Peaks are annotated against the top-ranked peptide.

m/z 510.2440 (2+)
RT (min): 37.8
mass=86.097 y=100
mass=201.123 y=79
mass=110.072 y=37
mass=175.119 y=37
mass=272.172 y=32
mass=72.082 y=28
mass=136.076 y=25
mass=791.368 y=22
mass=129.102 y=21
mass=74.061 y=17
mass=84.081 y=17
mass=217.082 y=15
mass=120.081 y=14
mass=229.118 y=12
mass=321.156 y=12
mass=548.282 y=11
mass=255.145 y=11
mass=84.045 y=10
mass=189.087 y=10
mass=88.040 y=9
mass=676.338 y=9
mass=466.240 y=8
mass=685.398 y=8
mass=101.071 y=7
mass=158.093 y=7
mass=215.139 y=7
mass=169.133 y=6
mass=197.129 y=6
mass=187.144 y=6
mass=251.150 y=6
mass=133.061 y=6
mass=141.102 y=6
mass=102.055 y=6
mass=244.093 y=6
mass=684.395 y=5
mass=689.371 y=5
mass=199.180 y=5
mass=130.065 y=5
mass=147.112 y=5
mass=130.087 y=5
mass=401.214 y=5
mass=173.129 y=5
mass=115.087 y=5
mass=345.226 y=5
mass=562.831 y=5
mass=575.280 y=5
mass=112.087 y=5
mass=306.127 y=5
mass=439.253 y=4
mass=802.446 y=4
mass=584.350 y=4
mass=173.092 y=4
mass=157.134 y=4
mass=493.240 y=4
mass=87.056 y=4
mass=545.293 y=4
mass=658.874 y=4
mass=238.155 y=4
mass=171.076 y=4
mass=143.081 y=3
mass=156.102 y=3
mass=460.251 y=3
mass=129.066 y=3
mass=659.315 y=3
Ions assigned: 86.097 imm(L/I), 201.123 a2, 175.119 y1, 272.172 y2, 791.368 y6, 120.081 imm(F), 229.118 b2, 548.282 y4, 255.145 y2-17, 84.045 imm(E-18), 88.040 a1, 676.338 y5, 101.071 imm(Q), 158.093 y1-17, 102.055 imm(E), 244.093 internal-DQ, 401.214 y3, 112.087 imm(R-17), 659.315 y5-17
Peptide matches:
1. DIDQFEPR	confident, 99%
PTMs: none | Elemental formula: C44H66N12O16 | Bonds covered: 6 of 7 | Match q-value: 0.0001 | Source protein: Polyketide synthase type I (MXAN_4298, Q1D4F0) | Location: 103-110 | Precursor neutral mass: 1018.473 Da

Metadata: The sample derives from Myxococcus xanthus DK 1622. Digestion of the proteins employed trypsin. Measurements were performed with Q Exactive as the instrument.